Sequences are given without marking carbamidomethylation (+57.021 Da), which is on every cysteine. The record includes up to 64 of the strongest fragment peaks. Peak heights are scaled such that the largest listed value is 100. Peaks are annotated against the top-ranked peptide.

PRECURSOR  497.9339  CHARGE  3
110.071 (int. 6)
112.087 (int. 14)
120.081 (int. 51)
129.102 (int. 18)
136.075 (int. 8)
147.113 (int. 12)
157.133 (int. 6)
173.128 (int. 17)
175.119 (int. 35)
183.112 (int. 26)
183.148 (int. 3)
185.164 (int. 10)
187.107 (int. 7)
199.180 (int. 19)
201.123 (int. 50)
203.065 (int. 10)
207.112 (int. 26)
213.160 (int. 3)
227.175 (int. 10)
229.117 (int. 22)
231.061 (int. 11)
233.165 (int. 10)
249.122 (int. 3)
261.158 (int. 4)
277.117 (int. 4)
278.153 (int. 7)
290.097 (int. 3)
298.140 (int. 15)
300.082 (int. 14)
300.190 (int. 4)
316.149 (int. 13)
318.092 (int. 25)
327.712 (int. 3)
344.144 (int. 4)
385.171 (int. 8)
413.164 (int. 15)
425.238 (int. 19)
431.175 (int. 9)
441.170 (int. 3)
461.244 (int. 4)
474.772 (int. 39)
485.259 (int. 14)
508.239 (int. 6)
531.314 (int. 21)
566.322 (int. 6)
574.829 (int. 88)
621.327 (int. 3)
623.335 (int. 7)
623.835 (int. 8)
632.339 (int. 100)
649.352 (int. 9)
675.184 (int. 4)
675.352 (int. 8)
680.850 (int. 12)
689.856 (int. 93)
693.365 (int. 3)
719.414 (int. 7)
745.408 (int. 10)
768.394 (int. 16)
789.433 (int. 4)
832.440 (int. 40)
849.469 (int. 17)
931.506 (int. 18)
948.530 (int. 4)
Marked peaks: Imm-R-NH3 at 112.087 | Imm-F at 120.081 | y1 at 175.119 | LV-CO internal at 185.164 | VS internal at 187.107 | a2 at 201.123 | DS internal at 203.065 | LV internal at 213.160 | b2 at 229.117 | DD internal at 231.061 | IF-CO internal at 233.165 | IF internal at 261.158 | DDS-H2O internal at 300.082 | SLV internal at 300.190 | a3 at 316.149 | DDS internal at 318.092 | b3 at 344.144 | b4-H2O at 413.164 | y7++ at 425.238 | b4 at 431.175 | y8++ at 474.772 | y4-NH3 at 485.259 | y9++ at 531.314 | y10-NH3++ at 566.322 | y10++ at 574.829 | y11-H2O++ at 623.335 | y11-NH3++ at 623.835 | y11++ at 632.339 | y5 at 649.352 | y12-H2O++ at 680.850 | y12++ at 689.856 | y6-NH3 at 745.408 | y7-NH3 at 832.440 | y7 at 849.469 | y8-NH3 at 931.506 | y8 at 948.530
Candidate: LDDSLVSIFGNRR
Confidence in the match: very strong
Chemical formula: C64H106N20O21
Monoisotopic mass: 1490.7841 Da
Error: -2.9 ppm
Backbone bonds with an ion: 8 of 12
Source protein: Peroxiredoxin-5, mitochondrial (PRDX5, P30044)
Residues the ladder does not order: S7-I8, F9-R12

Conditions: In terms of species, the sample is from Homo sapiens. Sample details: clinical group: rheumatoid arthritis; material: CD4+ T cells; treatment: tocilizumab; time: 4 months; method: LC-MS/MS Q Exactive. Acquired with HCD fragmentation.